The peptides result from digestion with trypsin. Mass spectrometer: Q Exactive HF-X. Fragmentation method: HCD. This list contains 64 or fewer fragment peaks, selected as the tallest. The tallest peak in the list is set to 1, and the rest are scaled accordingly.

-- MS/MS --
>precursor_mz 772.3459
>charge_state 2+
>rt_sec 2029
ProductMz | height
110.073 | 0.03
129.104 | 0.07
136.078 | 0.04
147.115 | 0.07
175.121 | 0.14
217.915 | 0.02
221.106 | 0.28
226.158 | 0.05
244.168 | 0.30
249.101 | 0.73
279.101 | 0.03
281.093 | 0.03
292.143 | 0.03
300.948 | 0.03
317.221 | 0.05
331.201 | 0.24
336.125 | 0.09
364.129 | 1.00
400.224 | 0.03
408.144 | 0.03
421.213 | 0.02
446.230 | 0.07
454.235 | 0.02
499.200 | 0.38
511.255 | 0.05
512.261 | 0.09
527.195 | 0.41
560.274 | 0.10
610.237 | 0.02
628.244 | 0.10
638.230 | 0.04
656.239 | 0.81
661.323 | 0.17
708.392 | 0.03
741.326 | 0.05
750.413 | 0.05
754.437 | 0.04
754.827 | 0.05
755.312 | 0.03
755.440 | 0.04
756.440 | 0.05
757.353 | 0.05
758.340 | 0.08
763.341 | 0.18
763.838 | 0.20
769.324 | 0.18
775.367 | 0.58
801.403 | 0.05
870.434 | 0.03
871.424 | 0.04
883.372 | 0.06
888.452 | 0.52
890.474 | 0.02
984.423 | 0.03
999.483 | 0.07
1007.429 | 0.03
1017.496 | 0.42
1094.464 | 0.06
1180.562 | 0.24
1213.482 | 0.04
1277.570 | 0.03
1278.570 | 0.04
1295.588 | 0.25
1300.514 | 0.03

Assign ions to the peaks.
y1 = 147.115 | y2 = 244.168 | y3 = 331.201 | y4 = 446.230 | y5 = 560.274 | y6 = 661.323 | y7 = 775.367 | y8 = 888.452 | y9 = 1017.496 | y10 = 1180.562 | y11 = 1295.588 | b2 = 249.101 | b3 = 364.129 | b4 = 527.195 | b5 = 656.239 | b6 = 769.324 | b7 = 883.372 | b8 = 984.423 | b10 = 1213.482 | b11 = 1300.514 | y1-H2O = 129.104 | y2-H2O = 226.158 | y7-H2O = 757.353 | y7-NH3 = 758.340 | y8-H2O = 870.434 | y8-NH3 = 871.424 | y9-H2O = 999.483 | y11-H2O = 1277.570 | y11-NH3 = 1278.570 | b5-H2O = 638.230 | a2 = 221.106 | a4 = 499.200 | a5 = 628.244 | a6 = 741.326 | prec-H2O(2+) = 763.341 | prec-NH3(2+) = 763.838 | DY internal = 279.101 | DYE internal = 408.144 | imm. H = 110.073 | imm. Y = 136.078

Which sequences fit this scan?
[-17.0265]-QHDYEINTNDSPK - secure, 99%

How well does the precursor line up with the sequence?
The calculated value is m/z 772.3366, and the resulting error is +12.0 ppm.

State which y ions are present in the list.
y1, y2, y3, y4, y5, y6, y7, y8, y9, y10 and y11.